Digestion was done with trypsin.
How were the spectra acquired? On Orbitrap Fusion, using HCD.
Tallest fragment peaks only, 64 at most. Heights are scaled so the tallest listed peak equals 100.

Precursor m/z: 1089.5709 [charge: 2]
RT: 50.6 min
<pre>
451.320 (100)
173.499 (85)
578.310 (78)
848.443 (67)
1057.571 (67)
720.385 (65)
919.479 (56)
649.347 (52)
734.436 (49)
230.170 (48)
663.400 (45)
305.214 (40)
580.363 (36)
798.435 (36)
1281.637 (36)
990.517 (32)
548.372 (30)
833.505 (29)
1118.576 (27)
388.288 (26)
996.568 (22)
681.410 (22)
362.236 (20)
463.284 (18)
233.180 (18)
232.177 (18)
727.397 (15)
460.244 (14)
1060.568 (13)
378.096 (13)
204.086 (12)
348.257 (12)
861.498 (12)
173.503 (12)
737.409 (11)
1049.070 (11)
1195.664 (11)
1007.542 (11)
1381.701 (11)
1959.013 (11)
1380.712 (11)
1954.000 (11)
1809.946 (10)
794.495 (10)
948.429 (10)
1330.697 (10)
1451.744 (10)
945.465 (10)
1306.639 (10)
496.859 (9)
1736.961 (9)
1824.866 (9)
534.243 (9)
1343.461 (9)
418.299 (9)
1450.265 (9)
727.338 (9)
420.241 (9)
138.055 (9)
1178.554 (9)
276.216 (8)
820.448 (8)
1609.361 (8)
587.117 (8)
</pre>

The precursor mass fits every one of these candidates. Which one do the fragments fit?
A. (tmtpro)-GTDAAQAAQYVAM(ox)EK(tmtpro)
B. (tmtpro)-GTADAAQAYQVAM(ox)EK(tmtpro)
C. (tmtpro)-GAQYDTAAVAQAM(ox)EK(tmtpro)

(tmtpro)-GTDAAQAAQYVAM(ox)EK(tmtpro), labeled A. Matches (b and y ions) = 18 for A, 13 for B and 7 for C.

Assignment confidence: 99%
Annotated peaks: y1 (451.320) | y2 (580.363) | y3 (727.397) | y4 (798.435) | y6 (1060.568) | y9 (1330.697) | b1 (362.236) | b2 (463.284) | b3 (578.310) | b4 (649.347) | b5 (720.385) | b6 (848.443) | b7 (919.479) | b8 (990.517) | b9 (1118.576) | b10 (1281.637) | b11 (1380.712) | b12 (1451.744) | y3-64 (663.400) | y4-64 (734.436) | y5-64 (833.505) | y6-64 (996.568) | y8-64 (1195.664) | a6 (820.448) | precursor-64(2+) (1057.571) | whole tag (305.214)